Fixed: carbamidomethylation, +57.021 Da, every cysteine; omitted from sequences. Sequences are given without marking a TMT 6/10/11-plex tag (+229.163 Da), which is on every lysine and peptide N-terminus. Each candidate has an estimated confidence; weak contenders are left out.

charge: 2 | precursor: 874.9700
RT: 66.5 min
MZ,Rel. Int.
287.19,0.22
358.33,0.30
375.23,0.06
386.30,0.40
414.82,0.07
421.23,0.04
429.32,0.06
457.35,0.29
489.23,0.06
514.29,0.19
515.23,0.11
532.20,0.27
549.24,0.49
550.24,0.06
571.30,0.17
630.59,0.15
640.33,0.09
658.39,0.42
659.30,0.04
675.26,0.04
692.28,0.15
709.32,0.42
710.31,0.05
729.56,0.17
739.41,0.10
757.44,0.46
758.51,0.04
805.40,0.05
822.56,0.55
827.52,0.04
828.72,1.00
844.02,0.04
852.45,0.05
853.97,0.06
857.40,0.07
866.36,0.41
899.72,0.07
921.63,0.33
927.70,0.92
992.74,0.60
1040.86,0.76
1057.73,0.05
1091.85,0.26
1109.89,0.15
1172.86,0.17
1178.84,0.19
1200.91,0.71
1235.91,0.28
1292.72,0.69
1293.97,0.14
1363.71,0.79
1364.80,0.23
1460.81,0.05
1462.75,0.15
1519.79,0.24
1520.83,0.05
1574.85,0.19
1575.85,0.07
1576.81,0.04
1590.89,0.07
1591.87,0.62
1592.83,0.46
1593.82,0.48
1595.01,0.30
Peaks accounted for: 549.24 (y4) | 709.32 (y5 +C) | 822.56 (y6 +L) | 921.63 (y7 +V) | 992.74 (y8 +A) | 1091.85 (y9 +V) | 1178.84 (y10 +S) | 1235.91 (y11 +G) | 1292.72 (y12 +G) | 1363.71 (y13 +A) | 1462.75 (y14 +V) | 287.19 (b1 +G) | 386.30 (b2 +V) | 457.35 (b3 +A) | 514.29 (b4 +G) | 571.30 (b5 +G) | 658.39 (b6 +S) | 757.44 (b7 +V) | 828.72 (b8 +A) | 927.70 (b9 +V) | 1040.86 (b10 +L) | 1200.91 (b11 +C) | 1460.81 (b13 +PY) | 1574.85 (b14 +N) | 692.28 (y5-NH3) | 805.40 (y6-NH3) | 640.33 (b6-H2O) | 739.41 (b7-H2O) | 358.33 (a2) | 429.32 (a3) | 630.59 (a6) | 729.56 (a7) | 899.72 (a9) | 1172.86 (a11) | 866.36 (precursor-H2O^2+) | 550.24 (y4 isotope) | 659.30 (b6 isotope) | 710.31 (y5 isotope) | 758.51 (b7 isotope) | 1364.80 (y13 isotope) | 1575.85 (b14 isotope)
Hits:
  GVAGGSVAVLCPYNR - 99%
Elemental formula: C73[13C]4H126N21[15N]O22S
Calculated mass: 1747.9242 Da
Explained intensity: 78%
Bond coverage: 13 of 14
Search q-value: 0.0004
Organism: Homo sapiens

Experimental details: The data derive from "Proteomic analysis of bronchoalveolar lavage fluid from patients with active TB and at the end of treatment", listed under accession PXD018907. The sample analysed here came from Homo sapiens. Exploratory study of the host proteome in bronchoalveolar lavage fluid supernatant from tuberculosis patients, comparing active pretreatment TB cases with clinically cured patients at the end of standard 6-month therapy (one of whom later relapsed). All ten patient samples were multiplexed in a single TMT 10-plex set and fractionated into 10 fractions before LC-MS. Conditions of this sample: material: bronchoalveolar lavage fluid supernatant; mixed groups: active TB pretreatment and end of treatment in one TMT set; extract: albumin and IgG depleted, C18 StageTip fractionated peptides; fraction: fraction 6. enzyme=trypsin. The spectra come from Orbitrap Fusion Lumos, and fragmentation was by CID. Low-resolution MS/MS; allow 0.5 m/z on fragment masses.